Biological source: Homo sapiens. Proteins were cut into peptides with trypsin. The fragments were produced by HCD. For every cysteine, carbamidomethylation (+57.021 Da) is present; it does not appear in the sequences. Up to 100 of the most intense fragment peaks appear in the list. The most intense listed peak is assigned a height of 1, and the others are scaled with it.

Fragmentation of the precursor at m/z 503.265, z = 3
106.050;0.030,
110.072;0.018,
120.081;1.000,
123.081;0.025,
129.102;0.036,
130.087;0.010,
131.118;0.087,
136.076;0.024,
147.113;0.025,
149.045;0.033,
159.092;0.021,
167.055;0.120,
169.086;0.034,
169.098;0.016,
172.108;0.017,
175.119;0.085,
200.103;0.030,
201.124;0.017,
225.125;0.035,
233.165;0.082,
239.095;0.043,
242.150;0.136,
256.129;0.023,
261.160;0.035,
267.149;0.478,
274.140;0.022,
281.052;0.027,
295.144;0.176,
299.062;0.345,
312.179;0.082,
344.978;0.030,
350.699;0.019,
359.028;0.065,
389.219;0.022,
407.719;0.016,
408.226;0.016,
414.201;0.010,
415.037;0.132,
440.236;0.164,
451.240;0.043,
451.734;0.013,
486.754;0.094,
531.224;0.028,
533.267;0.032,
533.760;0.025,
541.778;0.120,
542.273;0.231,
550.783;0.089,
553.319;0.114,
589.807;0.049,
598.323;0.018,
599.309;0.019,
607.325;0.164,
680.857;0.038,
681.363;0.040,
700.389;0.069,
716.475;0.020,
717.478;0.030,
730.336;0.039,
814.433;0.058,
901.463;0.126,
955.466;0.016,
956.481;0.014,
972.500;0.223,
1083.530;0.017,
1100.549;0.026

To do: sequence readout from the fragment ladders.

The 3+ precursor ion, m/z 503.265, has neutral mass 1506.773 Da.

y-ion ladder, read starting at the C-terminus, from H2O plus a proton (19.018):
y1 175.119: +156.101 = R
y2 312.179: +137.060 = H
y3 440.236: +128.057 = Q
y4 553.319: +113.083 = L/I
y5 700.389: +147.070 = F
y6 814.433: +114.044 = N
y7 901.463: +87.030 = S
y8 972.500: +71.037 = A
y9 1100.549: +128.049 = Q
Step from the final y ion to the whole peptide (MH+): 407.23 = residues left unassigned

For the b series, read from the N-terminus and start from a proton (1.007):
b2 295.144: +294.137 = maybe F + F
b3 408.226: +113.082 = L/I
b5 607.325: +199.099 = a gap consistent with A + Q
b? 955.466: +348.141 = residues left unassigned

What the steps support is {294.137}LQASNFLQHR; they leave the rest open. Each L may be isoleucine.

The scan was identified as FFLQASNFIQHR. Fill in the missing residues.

FF accounts for the 294.137 gap (calc. 294.137).
The peptide's calculated mass is 1506.773 Da.

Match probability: 99%
Peak identities: imm(F) 120.081 | a2+ 267.149 | y9-NH3++ 542.273 | y8+ 972.500 | b2+ 295.144 | y3+ 440.236 | b5+ 607.325 | int(LQ) 242.150 | y7+ 901.463 | y9-H2O++ 541.778 | y4+ 553.319 | y8++ 486.754 | y9++ 550.783 | y1+ 175.119 | int(FL-CO) 233.165 | y2+ 312.179 | y5+ 700.389 | y6+ 814.433 | y7++ 451.240 | y11++ isotope 681.363 | y11++ 680.857 | int(FL) 261.160 | int(QA) 200.103 | y9+ 1100.549 | int(FLQ) 389.219 | y5++ 350.699 | y10-H2O++ 598.323 | imm(H) 110.072 | int(QA-CO) 172.108 | y9-NH3+ 1083.530 | b3+ 408.226 | y6++ 407.719 | b8+ 955.466